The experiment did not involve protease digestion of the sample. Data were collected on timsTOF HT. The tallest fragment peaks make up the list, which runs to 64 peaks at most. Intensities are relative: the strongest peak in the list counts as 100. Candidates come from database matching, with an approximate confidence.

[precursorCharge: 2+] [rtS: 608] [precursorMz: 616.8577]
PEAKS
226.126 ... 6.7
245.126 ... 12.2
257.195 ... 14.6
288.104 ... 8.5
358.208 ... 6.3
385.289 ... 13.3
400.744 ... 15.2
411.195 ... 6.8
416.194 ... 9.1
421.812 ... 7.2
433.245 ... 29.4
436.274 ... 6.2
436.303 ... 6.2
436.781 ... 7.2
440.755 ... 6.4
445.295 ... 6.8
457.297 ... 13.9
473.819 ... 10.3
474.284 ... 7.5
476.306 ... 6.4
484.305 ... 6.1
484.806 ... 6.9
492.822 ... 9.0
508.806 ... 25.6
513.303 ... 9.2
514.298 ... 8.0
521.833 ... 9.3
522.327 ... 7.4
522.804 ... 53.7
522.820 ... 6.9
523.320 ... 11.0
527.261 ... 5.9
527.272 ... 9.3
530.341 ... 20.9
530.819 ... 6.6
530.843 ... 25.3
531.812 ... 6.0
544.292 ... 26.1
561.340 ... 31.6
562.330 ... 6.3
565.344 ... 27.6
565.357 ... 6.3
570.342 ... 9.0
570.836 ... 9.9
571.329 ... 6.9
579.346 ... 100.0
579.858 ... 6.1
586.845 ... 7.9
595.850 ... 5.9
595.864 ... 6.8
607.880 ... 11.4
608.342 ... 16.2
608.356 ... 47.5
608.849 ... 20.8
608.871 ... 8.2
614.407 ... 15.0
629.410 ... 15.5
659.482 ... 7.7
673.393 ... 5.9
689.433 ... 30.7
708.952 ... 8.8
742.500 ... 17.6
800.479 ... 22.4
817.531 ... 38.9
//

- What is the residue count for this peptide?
  The peptide is 10 residues long.

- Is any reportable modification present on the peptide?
  Yes - acetylation on the N-terminus.

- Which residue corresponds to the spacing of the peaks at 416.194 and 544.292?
  The residue matching the gap of 128.098 is lysine (K), residue mass 128.095.

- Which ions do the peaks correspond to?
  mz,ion
433.245,y4
561.340,y5
689.433,y6
817.531,y7
530.341,y9++
288.104,b2
416.194,b3
544.292,b4
800.479,b6
400.744,b6++
522.804,b8++
579.346,b9++
527.261,b4-NH3
440.755,b7-NH3++
514.298,b8-NH3++
570.342,b9-H2O++
570.836,b9-NH3++
608.356,prec-NH3++
257.195,KK internal
385.289,KKK internal
530.843,y9++ 13C

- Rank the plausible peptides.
  (+42.01)-MNKKKKPFLG
P(correct): 90%
Close rivals: -